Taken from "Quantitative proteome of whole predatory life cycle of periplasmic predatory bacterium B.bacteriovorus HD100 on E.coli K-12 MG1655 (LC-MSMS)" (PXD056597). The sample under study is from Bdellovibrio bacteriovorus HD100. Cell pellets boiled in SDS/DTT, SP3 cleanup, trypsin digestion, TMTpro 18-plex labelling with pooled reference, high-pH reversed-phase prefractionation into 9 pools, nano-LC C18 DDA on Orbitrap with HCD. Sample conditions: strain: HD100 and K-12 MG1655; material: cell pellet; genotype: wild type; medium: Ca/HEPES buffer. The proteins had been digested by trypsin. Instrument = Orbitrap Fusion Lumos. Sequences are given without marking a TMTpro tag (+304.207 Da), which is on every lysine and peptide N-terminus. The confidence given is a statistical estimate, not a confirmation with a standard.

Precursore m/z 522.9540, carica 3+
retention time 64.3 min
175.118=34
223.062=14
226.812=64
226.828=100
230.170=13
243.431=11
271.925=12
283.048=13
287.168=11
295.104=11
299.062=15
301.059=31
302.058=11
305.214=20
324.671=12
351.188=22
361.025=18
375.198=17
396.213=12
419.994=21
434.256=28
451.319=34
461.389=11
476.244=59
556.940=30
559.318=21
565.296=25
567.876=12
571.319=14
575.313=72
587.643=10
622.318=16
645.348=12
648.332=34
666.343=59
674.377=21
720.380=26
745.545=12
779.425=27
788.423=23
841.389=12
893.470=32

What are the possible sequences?
EMTLNVVTAER
Certainty: high, 99%

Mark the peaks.
y1 (175.118) | intact tag (305.214) | y3 (375.198) | b1 (434.256) | y4 (476.244) | b2 (565.296) | y5 (575.313) | b3-18 (648.332) | b3 (666.343) | y6 (674.377) | b4 (779.425) | y7 (788.423) | b5 (893.470)